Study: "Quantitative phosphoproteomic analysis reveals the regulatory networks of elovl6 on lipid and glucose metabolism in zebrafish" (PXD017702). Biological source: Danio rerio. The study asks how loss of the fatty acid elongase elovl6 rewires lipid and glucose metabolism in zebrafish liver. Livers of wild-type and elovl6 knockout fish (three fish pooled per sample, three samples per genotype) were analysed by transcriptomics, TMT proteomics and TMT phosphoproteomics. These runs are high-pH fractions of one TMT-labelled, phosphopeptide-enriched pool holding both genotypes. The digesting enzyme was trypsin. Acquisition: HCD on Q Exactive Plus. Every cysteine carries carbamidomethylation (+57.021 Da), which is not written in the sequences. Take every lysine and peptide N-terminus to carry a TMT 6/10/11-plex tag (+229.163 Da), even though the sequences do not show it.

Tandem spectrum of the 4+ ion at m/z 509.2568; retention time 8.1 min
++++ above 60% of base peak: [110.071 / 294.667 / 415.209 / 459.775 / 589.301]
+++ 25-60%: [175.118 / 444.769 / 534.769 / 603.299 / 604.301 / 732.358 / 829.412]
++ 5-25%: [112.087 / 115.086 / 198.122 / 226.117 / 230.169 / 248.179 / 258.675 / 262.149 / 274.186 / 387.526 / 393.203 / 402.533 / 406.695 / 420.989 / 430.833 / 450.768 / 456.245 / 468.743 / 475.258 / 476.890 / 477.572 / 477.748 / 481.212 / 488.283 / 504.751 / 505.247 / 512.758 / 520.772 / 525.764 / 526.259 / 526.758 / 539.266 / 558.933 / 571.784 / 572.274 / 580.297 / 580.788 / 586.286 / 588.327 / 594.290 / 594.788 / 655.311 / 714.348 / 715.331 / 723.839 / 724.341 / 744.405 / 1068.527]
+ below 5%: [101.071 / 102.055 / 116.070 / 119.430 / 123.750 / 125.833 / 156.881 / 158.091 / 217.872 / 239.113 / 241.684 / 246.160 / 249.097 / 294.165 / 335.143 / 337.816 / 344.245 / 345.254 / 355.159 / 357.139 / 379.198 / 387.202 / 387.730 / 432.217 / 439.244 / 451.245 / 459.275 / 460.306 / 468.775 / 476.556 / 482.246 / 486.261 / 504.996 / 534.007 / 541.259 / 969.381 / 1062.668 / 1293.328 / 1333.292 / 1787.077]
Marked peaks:
mz,ion
175.118,y1 +R
262.149,y2 +S
475.258,y4 +NV
604.301,y5 +E
732.358,y6 +Q
829.412,y7 +P
415.209,y7 2+
655.311,y11 2+
723.839,y12 2+ +H
588.327,b3 +RSD
294.667,b3 2+
477.748,b6 2+ +HTQ
1068.527,b7 +N
534.769,b7 2+
603.299,b8 2+ +H
402.533,b8 3+
477.572,b10 3+ +PQ
158.091,y1-NH3
586.286,y5-H2O
714.348,y6-H2O
715.331,y6-NH3
406.695,y7-NH3 2+
468.743,b6-H2O 2+
525.764,b7-H2O 2+
526.259,b7-NH3 2+
594.290,b8-H2O 2+
594.788,b8-NH3 2+
504.751,parent-H2O 4+
504.996,parent-NH3 4+
198.122,internal PQ-CO
226.117,internal PQ
239.113,internal HT
355.159,internal PQE
481.212,internal HTQN
101.071,Imm-Q
102.055,Imm-E
110.071,Imm-H
112.087,Imm-R-NH3
230.169,whole tag
505.247,parent-NH3 4+ M+1
526.758,b7-NH3 2+ M+1
724.341,y12 2+ M+1
Proposed sequence: RSDHTQNHPQENVSR
Estimated confidence: 99%
Formula: C79[13C]4H133N30[15N]O29 | Theoretical neutral mass: 2032.9990 Da | Bonds covered: 10 of 14 | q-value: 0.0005 | Protein: Splicing factor U2AF subunit (u2af2b, A0A0R4IMP0) | Location: 67-81 | Neutral mass: 2032.998 Da | Order not fixed by the main ion series: R1-D3, T5-Q6, N12-V13